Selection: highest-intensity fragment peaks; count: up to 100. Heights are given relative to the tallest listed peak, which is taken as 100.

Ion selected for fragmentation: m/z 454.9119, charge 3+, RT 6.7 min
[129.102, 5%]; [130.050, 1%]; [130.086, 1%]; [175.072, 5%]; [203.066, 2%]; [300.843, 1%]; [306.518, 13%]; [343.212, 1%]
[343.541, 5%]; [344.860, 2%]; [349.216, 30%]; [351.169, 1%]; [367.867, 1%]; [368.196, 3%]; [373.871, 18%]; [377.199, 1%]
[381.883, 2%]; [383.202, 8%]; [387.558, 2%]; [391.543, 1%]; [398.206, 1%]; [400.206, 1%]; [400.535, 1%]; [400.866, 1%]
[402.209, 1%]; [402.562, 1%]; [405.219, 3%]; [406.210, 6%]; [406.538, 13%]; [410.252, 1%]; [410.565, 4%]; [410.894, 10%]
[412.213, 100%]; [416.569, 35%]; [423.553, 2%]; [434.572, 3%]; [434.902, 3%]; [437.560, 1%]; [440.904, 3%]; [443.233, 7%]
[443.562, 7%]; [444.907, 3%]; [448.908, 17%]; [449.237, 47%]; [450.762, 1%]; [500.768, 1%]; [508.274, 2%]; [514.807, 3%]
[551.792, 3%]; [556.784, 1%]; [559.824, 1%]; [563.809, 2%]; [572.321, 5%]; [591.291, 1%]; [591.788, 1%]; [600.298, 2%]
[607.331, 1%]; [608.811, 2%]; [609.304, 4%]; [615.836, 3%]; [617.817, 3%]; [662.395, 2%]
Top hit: DSDARRGKRSSK
Confidence in the match: probable, 90%
Could also be: none in contention
Modified residues: none | Molecular formula: C52H95N23O20 | Precursor mass error: +1.1 ppm | Explained intensity: 40% | Bond coverage: 5 of 11 | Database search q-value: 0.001 | Order taken from the database: A4-R6, G7-S11
Annotation: 129.10 (y1-H2O) | 130.09 (y1-NH3) | 175.07 (a2) | 203.07 (b2) | 349.22 (y9^3+) | 351.17 (b6^2+) | 387.56 (y10^3+) | 416.57 (y11^3+) | 448.91 (precursor-H2O^3+) | 449.24 (precursor-NH3^3+) | 514.81 (y9-NH3^2+) | 556.78 (b10-NH3^2+) | 572.32 (y10-NH3^2+) | 600.30 (b11-NH3^2+) | 608.81 (b11^2+) | 615.84 (y11-NH3^2+) | 662.40 (y6)

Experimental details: The peptides come from proteins digested with Asp-N. Instrument used: Orbitrap Exploris 480. Fragmentation used: HCD.